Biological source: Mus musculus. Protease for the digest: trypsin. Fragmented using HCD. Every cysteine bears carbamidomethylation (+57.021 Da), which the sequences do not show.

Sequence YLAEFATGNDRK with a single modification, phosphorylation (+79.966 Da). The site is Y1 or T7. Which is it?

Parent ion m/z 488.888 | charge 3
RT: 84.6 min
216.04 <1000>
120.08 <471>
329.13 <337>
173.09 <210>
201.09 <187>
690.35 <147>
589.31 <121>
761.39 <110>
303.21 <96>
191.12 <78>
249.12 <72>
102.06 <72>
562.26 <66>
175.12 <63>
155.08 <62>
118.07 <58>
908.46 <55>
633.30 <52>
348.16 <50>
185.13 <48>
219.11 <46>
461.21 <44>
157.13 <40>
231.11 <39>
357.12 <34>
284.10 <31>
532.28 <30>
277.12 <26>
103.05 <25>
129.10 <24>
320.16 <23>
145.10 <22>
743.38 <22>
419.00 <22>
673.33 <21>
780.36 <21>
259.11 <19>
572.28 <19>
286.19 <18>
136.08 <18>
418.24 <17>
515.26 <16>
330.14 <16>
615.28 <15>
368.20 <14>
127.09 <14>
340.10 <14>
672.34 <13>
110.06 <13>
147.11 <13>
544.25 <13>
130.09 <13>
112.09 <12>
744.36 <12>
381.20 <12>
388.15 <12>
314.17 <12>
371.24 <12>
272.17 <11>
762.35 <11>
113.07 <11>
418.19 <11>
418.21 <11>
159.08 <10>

The modification is placed on Y1, which gives Y[+79.9663]LAEFATGNDRK. Take y6+ at 690.35, y7+ at 761.39 and y8+ at 908.46: this evidence fits Y1 and not T7.

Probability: 0.99
Identified fragments:
147.11	y1+
303.21	y2+
418.24	y3+
532.28	y4+
589.31	y5+
690.35	y6+
761.39	y7+
381.20	y7++
908.46	y8+
357.12	b2+
129.10	y1-H2O+
130.09	y1-NH3+
286.19	y2-NH3+
515.26	y4-NH3+
572.28	y5-NH3+
672.34	y6-H2O+
673.33	y6-NH3+
743.38	y7-H2O+
744.36	y7-NH3+
216.04	a1+
329.13	a2+
145.10	internal AT-CO
155.08	internal AT-H2O
157.13	internal LA-CO
159.08	internal TG
173.09	internal AT
185.13	internal LA
191.12	internal FA-CO
201.09	internal AE
219.11	internal FA
249.12	internal EF-CO
259.11	internal EF-H2O
277.12	internal EF
314.17	internal LAE
320.16	internal FAT
330.14	internal AEF-H2O
348.16	internal AEF
388.15	internal TGND
102.06	immonium E
112.09	immonium R-NH3
120.08	immonium F
136.08	immonium Y